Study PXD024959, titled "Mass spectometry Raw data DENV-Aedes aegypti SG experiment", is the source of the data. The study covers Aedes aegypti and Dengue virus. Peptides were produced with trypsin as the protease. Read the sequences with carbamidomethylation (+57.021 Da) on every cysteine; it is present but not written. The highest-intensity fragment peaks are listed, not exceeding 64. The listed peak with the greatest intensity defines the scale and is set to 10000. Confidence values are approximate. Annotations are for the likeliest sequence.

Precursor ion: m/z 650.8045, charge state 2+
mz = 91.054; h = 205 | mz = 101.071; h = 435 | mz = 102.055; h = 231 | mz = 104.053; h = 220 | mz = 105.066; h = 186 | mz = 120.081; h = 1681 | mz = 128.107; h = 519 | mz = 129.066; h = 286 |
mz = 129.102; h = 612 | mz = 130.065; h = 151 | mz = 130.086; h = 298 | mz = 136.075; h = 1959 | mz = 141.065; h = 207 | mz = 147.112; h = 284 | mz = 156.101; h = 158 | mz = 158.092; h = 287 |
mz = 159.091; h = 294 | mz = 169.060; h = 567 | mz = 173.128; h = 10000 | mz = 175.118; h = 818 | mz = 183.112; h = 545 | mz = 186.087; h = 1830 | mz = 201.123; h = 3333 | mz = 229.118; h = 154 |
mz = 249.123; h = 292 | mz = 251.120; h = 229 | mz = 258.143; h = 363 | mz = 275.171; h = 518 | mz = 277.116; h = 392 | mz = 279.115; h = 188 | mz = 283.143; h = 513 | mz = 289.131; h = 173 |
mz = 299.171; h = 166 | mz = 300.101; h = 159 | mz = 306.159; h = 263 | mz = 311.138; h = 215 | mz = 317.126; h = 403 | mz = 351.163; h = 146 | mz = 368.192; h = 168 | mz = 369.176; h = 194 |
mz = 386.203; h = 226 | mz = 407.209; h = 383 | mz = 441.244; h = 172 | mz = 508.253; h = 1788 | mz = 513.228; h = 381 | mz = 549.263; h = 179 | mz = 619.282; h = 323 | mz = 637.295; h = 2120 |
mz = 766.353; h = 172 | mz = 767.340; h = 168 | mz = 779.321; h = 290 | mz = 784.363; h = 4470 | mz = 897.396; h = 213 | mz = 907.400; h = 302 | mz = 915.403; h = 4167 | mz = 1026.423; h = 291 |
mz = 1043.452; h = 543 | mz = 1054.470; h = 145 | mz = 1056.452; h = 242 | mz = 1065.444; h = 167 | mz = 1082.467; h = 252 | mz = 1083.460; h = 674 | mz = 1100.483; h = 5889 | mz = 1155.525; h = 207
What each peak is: 175.118 = y1 +R, 306.159 = y2 +M, 407.209 = y3 +T, 508.253 = y4 +T, 637.295 = y5 +E, 784.363 = y6 +F, 915.403 = y7 +M, 1043.452 = y8 +Q, 1100.483 = y9 +G, 201.123 = b2 +SI, 258.143 = b3 +G, 386.203 = b4 +Q, 158.092 = y1-NH3, 289.131 = y2-NH3, 619.282 = y5-H2O, 766.353 = y6-H2O, 767.340 = y6-NH3, 897.396 = y7-H2O, 513.228 = y8-H2O++, 1082.467 = y9-H2O, 1083.460 = y9-NH3, 183.112 = b2-H2O, 368.192 = b4-H2O, 369.176 = b4-NH3, 173.128 = a2, 186.087 = int GQ, 249.123 = int FE-CO, 251.120 = int MF-CO, 277.116 = int FE, 279.115 = int MF, 299.171 = int IGQ, 317.126 = int GQM, 101.071 = imm Q, 102.055 = imm E, 104.053 = imm M, 120.081 = imm F
Top hit: SIGQMFETTMR, near certain
Modifications: none; Elemental formula: C54H89N15O18S2; Share of listed intensity explained: 82%; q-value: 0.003; Residues whose order the peaks leave open: S1-I2